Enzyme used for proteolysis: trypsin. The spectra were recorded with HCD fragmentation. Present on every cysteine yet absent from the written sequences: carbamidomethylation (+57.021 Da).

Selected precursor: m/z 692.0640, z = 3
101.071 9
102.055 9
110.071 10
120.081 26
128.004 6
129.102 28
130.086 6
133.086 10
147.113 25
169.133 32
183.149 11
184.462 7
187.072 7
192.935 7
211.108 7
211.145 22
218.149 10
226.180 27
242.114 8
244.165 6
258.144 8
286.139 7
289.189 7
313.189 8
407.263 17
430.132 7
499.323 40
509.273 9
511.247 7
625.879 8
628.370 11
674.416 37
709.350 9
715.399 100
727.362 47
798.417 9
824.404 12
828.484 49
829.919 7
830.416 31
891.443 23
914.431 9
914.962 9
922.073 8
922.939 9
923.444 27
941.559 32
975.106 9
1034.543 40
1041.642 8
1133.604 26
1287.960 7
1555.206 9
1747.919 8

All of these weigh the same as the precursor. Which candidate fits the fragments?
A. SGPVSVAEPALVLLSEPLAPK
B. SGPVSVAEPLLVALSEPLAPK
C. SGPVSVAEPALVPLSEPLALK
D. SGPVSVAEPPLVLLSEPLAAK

The answer is D.

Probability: 99%
Identified fragments: 147.113 -> y1 +K; 218.149 -> y2 +A; 289.189 -> y3 +A; 499.323 -> y5 +PL; 628.370 -> y6 +E; 715.399 -> y7 +S; 828.484 -> y8 +L; 941.559 -> y9 +L; 625.879 -> y12(2+) +PLV; 674.416 -> y13(2+) +P; 242.114 -> b3 +SGP; 727.362 -> b8; 824.404 -> b9 +P; 1034.543 -> b11 +PL; 1133.604 -> b12 +V; 129.102 -> y1-18; 130.086 -> y1-17; 509.273 -> b6-18; 709.350 -> b8-18; 183.149 -> internal PL-28; 211.145 -> internal PL; 258.144 -> internal SVA; 407.263 -> internal PPLV; 102.055 -> imm(E)